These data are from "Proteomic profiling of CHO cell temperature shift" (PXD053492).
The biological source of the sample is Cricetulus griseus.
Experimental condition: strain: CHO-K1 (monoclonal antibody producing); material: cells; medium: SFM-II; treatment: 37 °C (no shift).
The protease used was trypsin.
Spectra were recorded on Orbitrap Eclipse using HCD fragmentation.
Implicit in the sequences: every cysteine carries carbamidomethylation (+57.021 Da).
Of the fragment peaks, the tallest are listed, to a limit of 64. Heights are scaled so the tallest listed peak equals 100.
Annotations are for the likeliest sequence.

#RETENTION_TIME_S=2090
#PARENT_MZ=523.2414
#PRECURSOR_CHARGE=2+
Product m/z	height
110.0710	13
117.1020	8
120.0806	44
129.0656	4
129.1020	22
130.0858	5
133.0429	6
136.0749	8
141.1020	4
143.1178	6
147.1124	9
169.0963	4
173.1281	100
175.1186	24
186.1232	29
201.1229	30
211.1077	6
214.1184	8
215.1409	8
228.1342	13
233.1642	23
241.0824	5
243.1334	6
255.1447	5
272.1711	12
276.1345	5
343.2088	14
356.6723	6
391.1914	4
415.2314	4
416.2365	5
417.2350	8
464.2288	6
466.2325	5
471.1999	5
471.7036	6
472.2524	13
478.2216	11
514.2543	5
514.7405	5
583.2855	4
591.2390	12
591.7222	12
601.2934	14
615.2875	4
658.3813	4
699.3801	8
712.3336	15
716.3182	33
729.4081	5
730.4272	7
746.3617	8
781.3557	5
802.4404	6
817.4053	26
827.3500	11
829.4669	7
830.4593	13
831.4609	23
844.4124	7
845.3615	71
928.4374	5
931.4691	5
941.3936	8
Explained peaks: y1 +R = 175.12; y2 +P = 272.17; y3 +A = 343.21; y4 +E = 472.25; y5 +E = 601.29; y6 +D = 716.32; y7 +E = 845.36; b2 +SL = 201.12; y2-17 = 255.14; y5-18 = 583.29; y7-18 = 827.35; a2 = 173.13; internal AP-28 = 141.10; internal AP = 169.10; internal LE = 243.13
Best candidate: SLEDEEAPR (firm, 99%)
Modified residues: none | Share of listed intensity explained: 42% | Backbone bonds with an ion: 7 of 8 | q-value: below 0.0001 | Measured neutral mass: 1044.468 Da